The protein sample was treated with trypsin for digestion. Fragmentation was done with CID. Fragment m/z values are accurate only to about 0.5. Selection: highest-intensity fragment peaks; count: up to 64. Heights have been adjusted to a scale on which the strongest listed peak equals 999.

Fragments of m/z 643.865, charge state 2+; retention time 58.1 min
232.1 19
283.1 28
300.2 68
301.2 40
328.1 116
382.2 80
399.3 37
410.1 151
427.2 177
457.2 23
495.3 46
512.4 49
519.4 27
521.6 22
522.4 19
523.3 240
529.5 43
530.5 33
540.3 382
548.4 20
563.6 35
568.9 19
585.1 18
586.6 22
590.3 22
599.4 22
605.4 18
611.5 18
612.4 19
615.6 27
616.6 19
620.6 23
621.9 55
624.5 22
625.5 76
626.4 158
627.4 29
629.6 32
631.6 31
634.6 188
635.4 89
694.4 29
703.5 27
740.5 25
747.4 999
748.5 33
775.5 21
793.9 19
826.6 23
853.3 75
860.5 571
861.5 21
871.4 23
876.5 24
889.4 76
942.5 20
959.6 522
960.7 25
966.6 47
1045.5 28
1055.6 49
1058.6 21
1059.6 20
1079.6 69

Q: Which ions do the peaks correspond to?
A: 232.1 is y2, 300.2 is a4, 328.1 is b4, 410.1 is b5-NH3, 427.2 is b5, 512.4 is a6, 522.4 is b6-H2O, 523.3 is b6-NH3, 540.3 is b6, 634.6 is p-H2O^2, 747.4 is y7, 748.5 is y7 iso1, 860.5 is y8, 861.5 is y8 iso1, 871.4 is b9, 959.6 is y9, 960.7 is y9 iso1, 1055.6 is b11, 1058.6 is y10

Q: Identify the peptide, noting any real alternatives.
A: GGNVVIPSFAIGR (confident, 99%)

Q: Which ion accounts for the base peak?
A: The ion at m/z 747.4 is y7, corresponding to the last 7 residues (PSFAIGR), charge 1+.

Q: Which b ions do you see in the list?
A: b4, b5, b6, b9 and b11.

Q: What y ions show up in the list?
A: y2, y7, y8, y9 and y10.